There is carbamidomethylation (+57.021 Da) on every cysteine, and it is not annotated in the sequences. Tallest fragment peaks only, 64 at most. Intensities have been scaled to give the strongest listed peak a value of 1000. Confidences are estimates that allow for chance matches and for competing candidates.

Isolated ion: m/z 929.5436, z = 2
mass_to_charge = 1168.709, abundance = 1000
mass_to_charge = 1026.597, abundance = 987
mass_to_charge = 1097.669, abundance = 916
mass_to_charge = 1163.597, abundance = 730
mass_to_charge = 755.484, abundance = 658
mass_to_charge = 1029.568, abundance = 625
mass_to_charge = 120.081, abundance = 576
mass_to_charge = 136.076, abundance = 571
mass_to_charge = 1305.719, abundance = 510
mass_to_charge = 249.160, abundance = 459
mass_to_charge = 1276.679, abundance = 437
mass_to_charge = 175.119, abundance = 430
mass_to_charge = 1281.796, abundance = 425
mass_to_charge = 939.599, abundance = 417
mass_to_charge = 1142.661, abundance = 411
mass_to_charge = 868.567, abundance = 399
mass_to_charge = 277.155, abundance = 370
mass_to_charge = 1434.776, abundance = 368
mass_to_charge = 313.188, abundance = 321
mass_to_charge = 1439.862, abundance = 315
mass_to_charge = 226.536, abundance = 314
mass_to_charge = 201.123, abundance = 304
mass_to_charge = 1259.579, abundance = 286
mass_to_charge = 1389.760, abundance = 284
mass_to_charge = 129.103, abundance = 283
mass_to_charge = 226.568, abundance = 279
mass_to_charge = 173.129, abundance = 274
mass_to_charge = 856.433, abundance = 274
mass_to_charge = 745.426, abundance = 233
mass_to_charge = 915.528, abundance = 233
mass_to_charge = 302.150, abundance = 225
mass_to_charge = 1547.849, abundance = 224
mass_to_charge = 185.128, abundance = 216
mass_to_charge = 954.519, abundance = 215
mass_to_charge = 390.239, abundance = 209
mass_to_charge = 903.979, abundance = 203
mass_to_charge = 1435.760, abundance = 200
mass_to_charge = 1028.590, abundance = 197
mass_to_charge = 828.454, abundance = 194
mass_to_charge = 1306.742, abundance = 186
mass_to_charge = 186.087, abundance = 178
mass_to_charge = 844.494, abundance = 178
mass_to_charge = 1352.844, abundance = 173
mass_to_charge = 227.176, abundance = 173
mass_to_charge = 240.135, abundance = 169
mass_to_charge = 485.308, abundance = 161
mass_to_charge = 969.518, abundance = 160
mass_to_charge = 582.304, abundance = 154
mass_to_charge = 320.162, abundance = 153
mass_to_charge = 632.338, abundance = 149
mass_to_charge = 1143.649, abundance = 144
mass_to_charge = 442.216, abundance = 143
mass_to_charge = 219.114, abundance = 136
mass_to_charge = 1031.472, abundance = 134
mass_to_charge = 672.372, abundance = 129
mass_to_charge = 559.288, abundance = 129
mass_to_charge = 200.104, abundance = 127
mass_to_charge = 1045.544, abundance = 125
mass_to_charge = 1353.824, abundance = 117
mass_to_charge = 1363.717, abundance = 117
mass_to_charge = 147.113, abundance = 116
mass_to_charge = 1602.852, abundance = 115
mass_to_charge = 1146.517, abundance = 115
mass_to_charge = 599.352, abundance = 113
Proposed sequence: FATVSALAASALPSLVLAR, probability 99%
Precursor mass error: +0.1 ppm | Intensity explained: 32% | Bond coverage: 11 of 18 | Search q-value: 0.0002 | Residues whose order the peaks leave open: F1-A2, A9-S10, P13-A18
Assignments: y12 = 1168.71, y11 = 1097.67, y7 = 755.48, immonium F = 120.08, y1 = 175.12, y13 = 1281.80, y9 = 939.60, y8 = 868.57, y15 = 1439.86, b3-H2O = 302.15, y14 = 1352.84, b3 = 320.16, b2 = 219.11, b7-H2O = 672.37, b6-H2O = 559.29

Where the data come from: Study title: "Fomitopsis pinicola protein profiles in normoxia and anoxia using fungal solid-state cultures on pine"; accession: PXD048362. The sample material stems from Fomitopsis pinicola. The proteins underwent trypsin digestion. Mass spectrometer used: Orbitrap Exploris 480.